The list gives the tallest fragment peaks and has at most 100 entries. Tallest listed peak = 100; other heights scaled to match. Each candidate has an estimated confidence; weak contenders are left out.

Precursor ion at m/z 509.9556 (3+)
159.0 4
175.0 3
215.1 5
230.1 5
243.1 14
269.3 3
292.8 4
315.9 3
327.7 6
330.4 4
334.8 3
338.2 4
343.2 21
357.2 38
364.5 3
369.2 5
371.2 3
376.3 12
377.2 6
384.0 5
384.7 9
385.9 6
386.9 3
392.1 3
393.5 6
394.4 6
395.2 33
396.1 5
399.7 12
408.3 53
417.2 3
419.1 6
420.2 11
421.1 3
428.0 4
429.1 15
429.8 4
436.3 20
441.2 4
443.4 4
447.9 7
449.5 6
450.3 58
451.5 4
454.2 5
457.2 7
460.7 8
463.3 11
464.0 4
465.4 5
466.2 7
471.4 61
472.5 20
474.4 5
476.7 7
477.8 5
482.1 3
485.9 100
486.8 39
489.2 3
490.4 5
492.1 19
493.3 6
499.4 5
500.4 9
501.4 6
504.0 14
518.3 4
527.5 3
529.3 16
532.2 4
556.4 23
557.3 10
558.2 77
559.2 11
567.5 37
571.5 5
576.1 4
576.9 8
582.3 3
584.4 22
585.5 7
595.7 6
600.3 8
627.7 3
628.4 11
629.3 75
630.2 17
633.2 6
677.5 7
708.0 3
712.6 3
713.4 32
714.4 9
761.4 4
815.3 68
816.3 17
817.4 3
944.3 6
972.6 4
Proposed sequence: LK(tmt)LEWAYGYR
Chance of being right: 99%
Mods: a TMT 6/10/11-plex tag on K2 | Formula: C71[13C]4H111N16[15N]O17 | Calculated mass: 1526.8448 Da | Precursor mass error: +0.1 ppm | Explained intensity: 62% | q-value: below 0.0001 | Species: Homo sapiens
Annotation:
y_1: 175.0
y_2: 338.2
y_3: 395.2
y_4: 558.2
y_5: 629.3
y_6: 815.3
y_6^2: 408.3
y_7: 944.3
y_8^2: 529.3
b_2: 471.4
b_3: 584.4
b_4: 713.4
b_4^2: 357.2
b_5^2: 450.3
b_6^2: 485.9
b_7^2: 567.5
a_3: 556.4
p-H2O^3: 504.0
Imm-W: 159.0
y_3 M+1: 396.1
b_2 M+1: 472.5
y_4 M+1: 559.2
b_3 M+1: 585.5
y_5 M+1: 630.2
b_4 M+1: 714.4
y_6 M+1: 816.3

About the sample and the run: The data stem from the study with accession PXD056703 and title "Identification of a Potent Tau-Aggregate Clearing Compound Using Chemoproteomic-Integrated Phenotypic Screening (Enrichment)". The sample comes from Homo sapiens. Chemoproteomic target identification for a tau-aggregate clearing compound: SH-SY5Y cells were treated with photoaffinity/alkyne probe compounds with or without excess competitor compound, and probe-labelled proteins were enriched and quantified by TMT multiplexing. The study aims to find the protein targets (e.g. ER thioredoxin-domain proteins) that mediate tau aggregate clearance. The sample: strain: SH-SY5Y; material: cell lysate; extract: streptavidin enrichment of probe-labelled proteins. Protein cleavage by trypsin. Note that the data were acquired on Orbitrap Fusion Lumos with CID fragmentation. Fragments were measured at unit resolution, so match them within 0.5 m/z.